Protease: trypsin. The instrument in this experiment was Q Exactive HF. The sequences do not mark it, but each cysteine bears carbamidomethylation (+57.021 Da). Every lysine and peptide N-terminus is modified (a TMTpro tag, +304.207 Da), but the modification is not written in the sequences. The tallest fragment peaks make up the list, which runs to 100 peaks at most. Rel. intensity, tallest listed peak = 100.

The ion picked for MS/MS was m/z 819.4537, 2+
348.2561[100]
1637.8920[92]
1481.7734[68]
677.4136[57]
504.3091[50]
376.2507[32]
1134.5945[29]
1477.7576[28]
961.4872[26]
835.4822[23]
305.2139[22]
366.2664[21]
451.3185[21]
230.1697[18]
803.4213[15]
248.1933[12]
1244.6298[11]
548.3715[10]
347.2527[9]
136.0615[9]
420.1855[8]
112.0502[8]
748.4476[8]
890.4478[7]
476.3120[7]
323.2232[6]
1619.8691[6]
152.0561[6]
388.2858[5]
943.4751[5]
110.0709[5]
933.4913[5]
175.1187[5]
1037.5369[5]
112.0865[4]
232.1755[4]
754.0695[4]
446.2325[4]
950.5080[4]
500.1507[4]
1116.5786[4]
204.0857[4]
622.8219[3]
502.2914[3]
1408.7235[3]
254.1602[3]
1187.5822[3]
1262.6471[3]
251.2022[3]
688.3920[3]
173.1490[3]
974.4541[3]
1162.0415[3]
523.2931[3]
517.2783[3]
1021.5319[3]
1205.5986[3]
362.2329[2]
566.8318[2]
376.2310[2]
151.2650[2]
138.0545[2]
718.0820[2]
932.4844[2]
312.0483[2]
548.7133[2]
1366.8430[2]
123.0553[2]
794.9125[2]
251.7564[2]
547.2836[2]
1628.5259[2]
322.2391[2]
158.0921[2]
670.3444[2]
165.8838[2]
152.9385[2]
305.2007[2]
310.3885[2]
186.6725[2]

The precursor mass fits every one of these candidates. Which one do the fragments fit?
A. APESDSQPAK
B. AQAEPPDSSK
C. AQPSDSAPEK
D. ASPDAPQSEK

Best fit: C
Matched b and y fragment ions: 4 for A, 6 for B, 15 for C and 4 for D.

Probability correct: 99%
Annotation:
- y1, 451.32
- y3, 677.41
- y4, 748.45
- y5, 835.48
- y6, 950.51
- y7, 1037.54
- y8, 1134.59
- y9, 1262.65
- b1, 376.25
- b2, 504.31
- b4, 688.39
- b5, 803.42
- b6, 890.45
- b7, 961.49
- b9, 1187.58
- y8-H2O, 1116.58
- y9-H2O, 1244.63
- y9-H2O²⁺, 622.82
- b7-H2O, 943.48
- a1, 348.26
- a2, 476.31
- a7, 933.49
- parent, 1637.89
- whole tag, 305.21